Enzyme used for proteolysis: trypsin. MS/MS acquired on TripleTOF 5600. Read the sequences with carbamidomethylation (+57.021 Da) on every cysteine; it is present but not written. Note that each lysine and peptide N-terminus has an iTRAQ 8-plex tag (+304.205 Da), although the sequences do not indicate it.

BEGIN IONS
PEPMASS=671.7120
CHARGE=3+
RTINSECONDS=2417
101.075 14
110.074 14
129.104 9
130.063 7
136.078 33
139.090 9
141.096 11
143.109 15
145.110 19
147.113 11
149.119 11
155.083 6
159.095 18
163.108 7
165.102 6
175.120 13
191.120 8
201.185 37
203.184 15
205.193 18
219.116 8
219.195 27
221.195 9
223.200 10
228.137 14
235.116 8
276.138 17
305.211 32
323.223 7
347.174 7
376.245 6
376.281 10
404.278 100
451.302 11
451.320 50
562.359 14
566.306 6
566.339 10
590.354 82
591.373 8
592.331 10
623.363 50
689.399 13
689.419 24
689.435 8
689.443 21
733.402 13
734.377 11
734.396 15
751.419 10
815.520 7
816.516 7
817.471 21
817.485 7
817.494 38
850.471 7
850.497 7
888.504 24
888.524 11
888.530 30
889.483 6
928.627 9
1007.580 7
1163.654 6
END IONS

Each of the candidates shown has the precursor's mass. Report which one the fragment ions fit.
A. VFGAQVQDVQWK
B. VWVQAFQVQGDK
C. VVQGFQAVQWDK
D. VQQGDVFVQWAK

B, namely VWVQAFQVQGDK. Matches (b and y ions) = 2 for A, 11 for B, 3 for C and 2 for D.

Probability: 99%
Peak identities: 451.32 y1 | 566.34 y2 | 623.36 y3 | 751.42 y4 | 850.50 y5 | 404.28 b1 | 590.35 b2 | 689.44 b3 | 817.49 b4 | 888.52 b5 | 1163.65 b7 | 733.40 y4-H2O | 734.40 y4-NH3 | 376.28 a1 | 562.36 a2 | 159.10 immonium W | 305.21 tag ion